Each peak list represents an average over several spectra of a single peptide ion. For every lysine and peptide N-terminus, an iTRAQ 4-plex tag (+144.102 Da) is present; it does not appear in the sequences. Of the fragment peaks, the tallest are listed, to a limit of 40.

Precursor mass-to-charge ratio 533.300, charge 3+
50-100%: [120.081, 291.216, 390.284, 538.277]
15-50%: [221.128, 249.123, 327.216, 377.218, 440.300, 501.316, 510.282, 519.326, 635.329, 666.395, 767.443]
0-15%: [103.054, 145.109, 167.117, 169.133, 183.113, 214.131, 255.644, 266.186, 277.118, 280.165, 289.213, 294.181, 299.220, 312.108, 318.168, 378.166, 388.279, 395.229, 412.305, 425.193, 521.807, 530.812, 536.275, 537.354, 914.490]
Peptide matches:
  S(+79.97)LIPPVTFEVK | 0.99
Elemental formula: C67[13C]6H121N14[15N]2O21P
Theoretical neutral mass: 1596.8772 Da
Bond coverage: 9 of 10
Species: Mus musculus
Order not fixed by the main ion series: P5-V6
Peak annotations:
291.216 → y1+
390.284 → y2+
519.326 → y3+
666.395 → y4+
767.443 → y5+
530.812 → y8++
312.108 → b1+
425.193 → b2+
538.277 → b3+
635.329 → b4+
501.316 → y3-H2O+
521.807 → y8-H2O++
327.216 → b2-H3PO4+
440.300 → b3-H3PO4+
537.354 → b4-H3PO4+
914.490 → b7-H2O+
510.282 → a3+
221.128 → TF-CO internal
249.123 → TF internal
277.118 → FE internal
294.181 → PPV internal
378.166 → TFE internal
395.229 → PPVT internal
120.081 → F immonium
145.109 → whole tag

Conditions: Origin (species): Mus musculus. The fragmentation method was HCD.